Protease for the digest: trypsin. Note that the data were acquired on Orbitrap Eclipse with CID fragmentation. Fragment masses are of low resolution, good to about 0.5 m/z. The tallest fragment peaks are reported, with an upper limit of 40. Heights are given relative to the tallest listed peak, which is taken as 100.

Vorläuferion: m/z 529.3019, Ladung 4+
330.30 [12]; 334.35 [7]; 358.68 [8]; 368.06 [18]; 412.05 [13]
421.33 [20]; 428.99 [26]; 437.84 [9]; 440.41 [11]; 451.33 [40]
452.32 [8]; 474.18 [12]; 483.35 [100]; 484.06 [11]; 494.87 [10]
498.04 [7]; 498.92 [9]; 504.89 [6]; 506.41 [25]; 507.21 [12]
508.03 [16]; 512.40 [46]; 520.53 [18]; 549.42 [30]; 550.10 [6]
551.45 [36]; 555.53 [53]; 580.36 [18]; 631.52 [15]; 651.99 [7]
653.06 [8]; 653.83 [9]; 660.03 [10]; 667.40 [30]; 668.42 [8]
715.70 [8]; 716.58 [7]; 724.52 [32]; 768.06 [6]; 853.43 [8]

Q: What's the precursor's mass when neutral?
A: 2113.178 Da [(m/z − 1.00728) × 4].

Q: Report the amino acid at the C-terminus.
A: K, lysine.

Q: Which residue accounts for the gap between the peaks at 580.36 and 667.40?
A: Observed 87.04, residue mass 87.03, matched to serine (S).

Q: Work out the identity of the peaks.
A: 451.33 y1; 580.36 y2; 667.40 y3; 334.35 y3 2+; 853.43 y5; 437.84 b2 2+; 494.87 b3 2+; 551.45 b4 2+; 631.52 b5 2+; 660.03 b6 2+; 440.41 b6 3+; 724.52 b7 2+; 483.35 b7 3+; 768.06 b8 2+; 512.40 b8 3+; 555.53 b9 3+; 452.32 y1 isotope; 668.42 y3 isotope

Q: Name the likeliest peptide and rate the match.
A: [TMTpro]-K[TMTpro]HNLC[Carbamidomethyl]GESEK[TMTpro] (prob. 99%)

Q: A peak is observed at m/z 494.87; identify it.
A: m/z: 494.87 | Ion: b3 2+ | Description: the first 3 residues (KHN), charge 2+

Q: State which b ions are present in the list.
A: b2, b3, b4, b5, b6, b7, b8 and b9.